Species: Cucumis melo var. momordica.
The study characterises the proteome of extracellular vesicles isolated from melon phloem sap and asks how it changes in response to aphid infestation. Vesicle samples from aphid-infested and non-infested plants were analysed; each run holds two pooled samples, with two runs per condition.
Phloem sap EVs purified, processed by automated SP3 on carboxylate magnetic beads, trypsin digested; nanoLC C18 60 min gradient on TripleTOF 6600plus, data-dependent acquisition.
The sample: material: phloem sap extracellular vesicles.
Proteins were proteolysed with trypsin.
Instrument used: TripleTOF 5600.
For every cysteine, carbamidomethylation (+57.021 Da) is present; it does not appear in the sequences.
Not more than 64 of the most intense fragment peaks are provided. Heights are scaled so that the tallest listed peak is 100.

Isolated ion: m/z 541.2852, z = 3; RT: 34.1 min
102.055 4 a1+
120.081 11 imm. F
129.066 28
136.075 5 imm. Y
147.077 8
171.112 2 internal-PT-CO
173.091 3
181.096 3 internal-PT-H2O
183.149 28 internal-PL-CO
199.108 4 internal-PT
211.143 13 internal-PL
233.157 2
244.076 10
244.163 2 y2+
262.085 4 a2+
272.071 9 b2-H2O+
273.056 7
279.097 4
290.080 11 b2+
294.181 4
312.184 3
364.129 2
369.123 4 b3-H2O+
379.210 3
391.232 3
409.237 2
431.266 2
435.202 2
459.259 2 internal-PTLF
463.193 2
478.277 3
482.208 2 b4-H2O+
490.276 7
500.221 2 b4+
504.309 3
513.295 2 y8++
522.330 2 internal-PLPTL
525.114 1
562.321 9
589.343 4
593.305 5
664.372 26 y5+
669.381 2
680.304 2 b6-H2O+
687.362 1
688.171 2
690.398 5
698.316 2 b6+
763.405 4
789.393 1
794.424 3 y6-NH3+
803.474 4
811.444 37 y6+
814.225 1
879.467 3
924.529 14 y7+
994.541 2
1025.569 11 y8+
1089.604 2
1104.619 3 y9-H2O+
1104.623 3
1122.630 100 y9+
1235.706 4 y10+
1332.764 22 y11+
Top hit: ECPLPTLFTYRPK
ID confidence: almost certain
PTMs: only the fixed ones
Explained intensity: 70%
Bond coverage: 8 of 12
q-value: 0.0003
Measured neutral mass: 1620.834 Da
Residues the ladder does not order: E1-C2, T9-R11, P12-K13